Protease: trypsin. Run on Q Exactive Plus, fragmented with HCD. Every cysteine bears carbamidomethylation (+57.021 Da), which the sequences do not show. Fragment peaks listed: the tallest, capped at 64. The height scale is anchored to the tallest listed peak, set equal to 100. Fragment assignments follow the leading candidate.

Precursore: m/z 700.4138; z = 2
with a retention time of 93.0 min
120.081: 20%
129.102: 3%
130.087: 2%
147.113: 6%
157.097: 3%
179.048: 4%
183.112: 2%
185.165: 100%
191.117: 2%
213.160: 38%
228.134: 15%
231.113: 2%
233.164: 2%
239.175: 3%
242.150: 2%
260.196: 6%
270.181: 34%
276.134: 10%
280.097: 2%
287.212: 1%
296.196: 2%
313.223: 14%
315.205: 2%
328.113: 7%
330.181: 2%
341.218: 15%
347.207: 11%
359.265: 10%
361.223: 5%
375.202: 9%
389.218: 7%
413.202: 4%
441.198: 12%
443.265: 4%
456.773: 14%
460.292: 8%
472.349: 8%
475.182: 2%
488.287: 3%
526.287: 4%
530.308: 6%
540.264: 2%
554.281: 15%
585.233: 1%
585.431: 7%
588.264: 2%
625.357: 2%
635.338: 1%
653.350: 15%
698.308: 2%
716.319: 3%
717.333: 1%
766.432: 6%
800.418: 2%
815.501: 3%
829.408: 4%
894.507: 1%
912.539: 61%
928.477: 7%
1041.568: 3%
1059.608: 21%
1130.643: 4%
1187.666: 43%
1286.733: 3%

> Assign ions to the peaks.
mz,ion
120.081,immonium F
129.102,y1-H2O+
130.087,y1-NH3+
147.113,y1+
157.097,internal VG
185.165,a2+
213.160,b2+
228.134,internal VGA
260.196,y2+
270.181,b3+
276.134,internal GAF
313.223,a4+
328.113,internal PDD
341.218,b4+
359.265,y3+
375.202,internal VGAF
441.198,internal PDDI
456.773,y8++
460.292,a5+
472.349,y4+
475.182,internal FPDD
488.287,b5+
530.308,y9++
554.281,internal PDDII
585.431,y5+
653.350,internal PDDIIV
912.539,y8+
928.477,b9+
1041.568,b10+
1059.608,y9+
1130.643,y10+
1187.666,y11+
1286.733,y12+

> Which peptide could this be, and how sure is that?
#1 IVGAFPDDIIVLK [0.99]

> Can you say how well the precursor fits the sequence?
Compared with the calculated m/z (700.4134), the error amounts to +0.6 ppm.

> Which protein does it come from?
Xaa-Pro dipeptidase (GL50803_0017327, A8BK79, Giardia intestinalis), residues 10 to 22.

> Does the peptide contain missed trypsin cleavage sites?
The peptide contains none.